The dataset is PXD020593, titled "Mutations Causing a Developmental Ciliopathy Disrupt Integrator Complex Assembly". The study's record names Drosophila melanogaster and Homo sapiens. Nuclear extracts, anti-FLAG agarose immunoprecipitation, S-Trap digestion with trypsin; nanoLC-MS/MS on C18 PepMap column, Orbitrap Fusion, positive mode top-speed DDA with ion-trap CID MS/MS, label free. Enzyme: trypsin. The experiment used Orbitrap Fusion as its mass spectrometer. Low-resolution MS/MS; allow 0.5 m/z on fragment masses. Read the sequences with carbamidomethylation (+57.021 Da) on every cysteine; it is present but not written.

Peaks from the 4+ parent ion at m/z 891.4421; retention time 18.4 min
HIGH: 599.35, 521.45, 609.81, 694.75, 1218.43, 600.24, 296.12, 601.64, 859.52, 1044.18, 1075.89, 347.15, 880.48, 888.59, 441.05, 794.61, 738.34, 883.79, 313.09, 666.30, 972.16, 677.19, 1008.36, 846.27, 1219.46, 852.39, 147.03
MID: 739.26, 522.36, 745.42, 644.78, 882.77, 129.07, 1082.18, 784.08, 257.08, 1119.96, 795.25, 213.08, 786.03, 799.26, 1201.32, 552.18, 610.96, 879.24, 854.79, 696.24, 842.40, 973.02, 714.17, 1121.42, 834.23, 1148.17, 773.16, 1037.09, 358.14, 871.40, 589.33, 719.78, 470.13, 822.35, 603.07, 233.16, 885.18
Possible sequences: {"TSPDGPTIKPQPTQQVTPSQQQPFQDQQQAEK": "probable, 90%"}
Modified residues: none; Molecular formula: C152H240N44O55; Precursor error: +1.6 ppm; Cleavages seen: 6 of 31; Source protein: Polycomb group protein Pc (Pc, P26017); Position in protein: 227-258; Species: Drosophila melanogaster; Measured neutral mass: 3561.739 Da; Residues the ladder does not order: T1-Q22, F24-Q25, D26-Q27, A30-E31
What each peak is:
mz,ion
147.03,y1
347.15,y3
603.07,y5
846.27,y7
1121.42,y9
1218.43,y10
609.81,y10++
129.07,y1-H2O
714.17,y6-NH3